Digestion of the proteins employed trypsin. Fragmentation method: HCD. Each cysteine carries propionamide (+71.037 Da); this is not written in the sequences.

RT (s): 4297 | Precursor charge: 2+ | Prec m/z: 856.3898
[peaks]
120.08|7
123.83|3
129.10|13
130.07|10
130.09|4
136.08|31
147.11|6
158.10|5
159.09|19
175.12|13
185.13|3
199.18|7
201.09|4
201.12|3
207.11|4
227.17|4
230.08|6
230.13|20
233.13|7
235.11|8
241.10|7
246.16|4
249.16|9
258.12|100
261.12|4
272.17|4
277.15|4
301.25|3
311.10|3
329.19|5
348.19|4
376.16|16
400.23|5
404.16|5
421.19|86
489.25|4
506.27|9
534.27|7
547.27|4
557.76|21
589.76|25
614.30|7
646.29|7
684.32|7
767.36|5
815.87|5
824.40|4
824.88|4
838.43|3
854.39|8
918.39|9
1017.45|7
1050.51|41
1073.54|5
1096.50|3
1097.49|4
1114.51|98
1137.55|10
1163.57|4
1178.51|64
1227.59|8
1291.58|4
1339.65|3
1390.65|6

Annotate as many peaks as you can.
| m/z | ion |
|---|---|
| 136.08 | imm. Y |
| 159.09 | imm. W |
| 175.12 | y1 |
| 207.11 | int. AY-28 |
| 230.13 | a2 |
| 233.13 | int. PY-28 |
| 235.11 | int. AY |
| 249.16 | int. YL-28 |
| 258.12 | b2 |
| 261.12 | int. PY |
| 272.17 | y2 |
| 277.15 | int. YL |
| 329.19 | y3 |
| 348.19 | int. AYL |
| 400.23 | y4 |
| 421.19 | b3 |
| 506.27 | a4 |
| 534.27 | b4 |
| 547.27 | y5 |
| 557.76 | y10-64^2+ |
| 589.76 | y10^2+ |
| 614.30 | y11-64^2+ |
| 646.29 | y11^2+ |
| 684.32 | y6 |
| 767.36 | y7-64 |
| 854.39 | y8-64 |
| 918.39 | y8 |
| 1017.45 | y9-64 |
| 1114.51 | y10-64 |
| 1178.51 | y10 |
| 1227.59 | y11-64 |
| 1291.58 | y11 |
| 1390.65 | y12-64 |

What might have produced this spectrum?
{"WAYLPYSM(+15.99)HM(+15.99)AGPR": "almost certain"}

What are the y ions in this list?
y1, y2, y3, y4, y5, y6, y8, y10 and y11.